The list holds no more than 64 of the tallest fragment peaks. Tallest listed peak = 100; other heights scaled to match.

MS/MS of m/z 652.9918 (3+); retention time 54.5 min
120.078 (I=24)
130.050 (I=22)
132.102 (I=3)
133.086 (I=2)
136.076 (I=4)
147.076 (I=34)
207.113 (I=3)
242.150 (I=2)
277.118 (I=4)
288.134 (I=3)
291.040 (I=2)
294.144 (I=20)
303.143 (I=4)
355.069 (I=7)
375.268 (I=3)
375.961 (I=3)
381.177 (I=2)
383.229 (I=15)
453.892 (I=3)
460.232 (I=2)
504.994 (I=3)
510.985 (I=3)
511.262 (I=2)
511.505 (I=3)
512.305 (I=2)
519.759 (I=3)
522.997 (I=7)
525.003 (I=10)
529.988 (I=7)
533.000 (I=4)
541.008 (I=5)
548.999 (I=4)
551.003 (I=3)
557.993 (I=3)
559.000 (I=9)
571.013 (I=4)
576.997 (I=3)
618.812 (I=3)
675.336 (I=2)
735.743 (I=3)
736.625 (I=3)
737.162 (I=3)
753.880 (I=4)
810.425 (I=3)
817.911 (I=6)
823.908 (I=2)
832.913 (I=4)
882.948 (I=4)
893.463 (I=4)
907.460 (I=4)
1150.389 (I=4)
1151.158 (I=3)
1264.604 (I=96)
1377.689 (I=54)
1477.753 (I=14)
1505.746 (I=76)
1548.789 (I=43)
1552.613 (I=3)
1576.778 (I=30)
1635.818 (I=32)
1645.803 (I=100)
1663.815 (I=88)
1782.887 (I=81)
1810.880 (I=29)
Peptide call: ARRFGSEFSPELQASFQ [90%]
Elemental formula: C87H129N25O27 | Monoisotopic mass: 1955.9490 Da | Explained intensity: 78% | Cleavages seen: 7 of 16 | Order taken from the database: A1-S9, P10-E11
Assignments: 147.076 = y1, 294.144 = y2, 381.177 = y3, 519.759 = b9(2+), 1264.604 = b11, 1377.689 = b12, 1505.746 = b13, 1576.778 = b14, 1663.815 = b15, 1810.880 = b16, 130.050 = y1-17, 277.118 = y2-17, 1645.803 = b15-18, 1477.753 = a13, 1548.789 = a14, 1635.818 = a15, 1782.887 = a16, 242.150 = int(LQ)

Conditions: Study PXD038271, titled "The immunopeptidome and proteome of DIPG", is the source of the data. The material is from Homo sapiens. No digest: the peptides were measured without adding a protease.